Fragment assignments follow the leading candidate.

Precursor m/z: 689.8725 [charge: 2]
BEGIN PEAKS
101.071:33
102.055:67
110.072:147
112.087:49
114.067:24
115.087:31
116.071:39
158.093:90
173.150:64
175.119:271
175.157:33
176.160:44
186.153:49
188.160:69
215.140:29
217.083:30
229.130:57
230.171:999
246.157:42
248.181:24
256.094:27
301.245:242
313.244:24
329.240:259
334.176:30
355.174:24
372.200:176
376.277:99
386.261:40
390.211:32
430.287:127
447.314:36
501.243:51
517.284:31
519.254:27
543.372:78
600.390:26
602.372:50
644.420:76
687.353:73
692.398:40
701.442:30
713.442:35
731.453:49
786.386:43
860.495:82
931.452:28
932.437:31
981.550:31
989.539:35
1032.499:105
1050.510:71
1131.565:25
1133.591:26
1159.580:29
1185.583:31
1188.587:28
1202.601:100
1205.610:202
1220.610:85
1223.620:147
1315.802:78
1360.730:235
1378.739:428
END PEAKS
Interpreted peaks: whole tag (230.171); precursor (1378.739); b1 (329.240); a1 (301.245); y2-NH3 (430.287); y7-H2O (1032.499); y1 (376.277); b4 (687.353); y7 (1050.510); imm E (102.055); y4 (692.398); y2 (447.314); b6 (932.437)
Best candidate: [+229.1629]-VNEDMNAK[+229.1629]
How sure: 95%
Modifications: a TMT 6/10/11-plex tag on the N-terminus and a TMT 6/10/11-plex tag on K8 | Molecular formula: C52[13C]8H101N13[15N]2O19S | Monoisotopic mass: 1377.7328 Da | Share of listed intensity explained: 45% | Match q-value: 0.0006 | Source protein: Kinesin-like protein KIF14 (KIF14, Q15058) | Position in protein: 707-714 | Order not fixed by the main ion series: N2-D4, M5-N6

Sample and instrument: Source species: Homo sapiens. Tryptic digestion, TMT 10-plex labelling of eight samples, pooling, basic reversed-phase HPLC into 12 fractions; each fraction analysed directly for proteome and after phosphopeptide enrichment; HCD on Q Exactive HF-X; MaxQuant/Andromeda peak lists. Conditions of this sample: strain: iPSC line with NKX2-1 GFP and SFTPC tdTomato reporters; material: iPSC-derived alveolar epithelial type 2 cells; genotype: doxycycline-inducible KRAS G12D in AAVS1; extract: whole proteome; tmt mix: doxycycline vs vehicle. Proteolysis was carried out with trypsin. Analysis was carried out on Q Exactive HF-X. Multiply charged fragments may be listed at their singly charged m/z, since the data were charge-deconvoluted.